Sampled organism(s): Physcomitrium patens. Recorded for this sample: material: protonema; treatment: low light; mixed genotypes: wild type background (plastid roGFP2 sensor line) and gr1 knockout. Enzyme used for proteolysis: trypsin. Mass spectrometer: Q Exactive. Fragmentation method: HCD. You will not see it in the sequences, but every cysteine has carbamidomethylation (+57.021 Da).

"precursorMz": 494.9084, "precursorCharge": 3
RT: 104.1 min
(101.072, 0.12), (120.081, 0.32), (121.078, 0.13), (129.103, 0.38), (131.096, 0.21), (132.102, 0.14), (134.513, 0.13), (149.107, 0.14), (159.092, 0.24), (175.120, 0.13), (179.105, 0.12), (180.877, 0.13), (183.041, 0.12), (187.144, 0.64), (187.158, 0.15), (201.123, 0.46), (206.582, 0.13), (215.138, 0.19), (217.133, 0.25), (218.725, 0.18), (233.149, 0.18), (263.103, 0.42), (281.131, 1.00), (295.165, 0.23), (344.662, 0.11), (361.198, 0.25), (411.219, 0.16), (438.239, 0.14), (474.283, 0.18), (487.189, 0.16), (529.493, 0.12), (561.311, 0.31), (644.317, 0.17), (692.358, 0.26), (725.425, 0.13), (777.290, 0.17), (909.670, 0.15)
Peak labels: [(159.092, "imm W"), (175.120, "y1"), (187.144, "a2"), (215.138, "b2"), (361.198, "y2"), (474.283, "y3"), (561.311, "y4"), (644.317, "b6"), (692.358, "y5")]
First choice: TIKDEGM(+15.99)MSLWR 90%; or TIKDEGMM(+15.99)SLWR 10%
The peaks do not settle the modification site.
Chemical formula: C63H103N17O20S2
Calculated monoisotopic mass: 1481.7007 Da
Mass error: +1.8 ppm
Matched intensity: 28%
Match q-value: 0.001
Protein match: ADP/ATP translocase (LOC112291271, A0A2K1JJ03)
Location: 139-150
Protein's organism: Physcomitrium patens
Measured neutral mass: 1481.703 Da
Order not shown by the fragments: T1-I2, K3-G6